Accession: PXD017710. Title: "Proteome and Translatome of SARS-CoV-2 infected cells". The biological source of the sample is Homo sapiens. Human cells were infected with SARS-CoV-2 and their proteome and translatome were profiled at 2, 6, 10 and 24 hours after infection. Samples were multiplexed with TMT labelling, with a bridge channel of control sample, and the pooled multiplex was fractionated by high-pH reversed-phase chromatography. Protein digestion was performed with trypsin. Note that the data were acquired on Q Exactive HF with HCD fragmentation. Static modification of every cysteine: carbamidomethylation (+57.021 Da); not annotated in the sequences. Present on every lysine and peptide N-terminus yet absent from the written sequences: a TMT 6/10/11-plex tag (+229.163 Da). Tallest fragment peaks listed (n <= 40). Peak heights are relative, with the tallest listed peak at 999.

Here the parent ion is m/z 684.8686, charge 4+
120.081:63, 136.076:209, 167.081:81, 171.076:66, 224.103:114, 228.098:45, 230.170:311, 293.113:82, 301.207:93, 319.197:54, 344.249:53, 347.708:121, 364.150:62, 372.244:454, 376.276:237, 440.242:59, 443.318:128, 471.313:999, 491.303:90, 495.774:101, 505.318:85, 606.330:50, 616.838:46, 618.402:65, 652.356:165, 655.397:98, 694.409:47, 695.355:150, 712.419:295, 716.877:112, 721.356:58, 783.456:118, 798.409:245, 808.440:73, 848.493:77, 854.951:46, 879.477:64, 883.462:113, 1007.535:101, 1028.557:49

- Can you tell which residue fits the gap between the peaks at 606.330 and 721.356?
  gap=115.026; residue=aspartate (D); residue mass=115.027

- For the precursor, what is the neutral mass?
  Multiplying (m/z − 1.00728) by 4 gives a neutral mass of 2735.445 Da.

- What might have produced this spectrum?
  AAVPSGASTGIYEALELRDN[Deamidated]DK
Match probability: 0.98

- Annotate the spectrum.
  136.076 [immonium Y], 230.170 [intact tag], 293.113 [internal YE], 301.207 [b1], 344.249 [a2], 364.150 [internal YEA], 372.244 [b2], 376.276 [y1], 443.318 [a3], 471.313 [b3], 491.303 [y2], 495.774 [y6++], 606.330 [y3], 616.838 [y8++], 652.356 [y9++], 655.397 [b5], 694.409 [b6-H2O], 712.419 [b6], 716.877 [y10++], 721.356 [y4], 783.456 [b7], 798.409 [y11++], 854.951 [y12++], 883.462 [y13++], 1028.557 [b10]

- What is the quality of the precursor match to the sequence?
  We calculate m/z 684.8669, so the error is +2.5 ppm.

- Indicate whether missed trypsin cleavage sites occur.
  Missed sites: 1, after R18.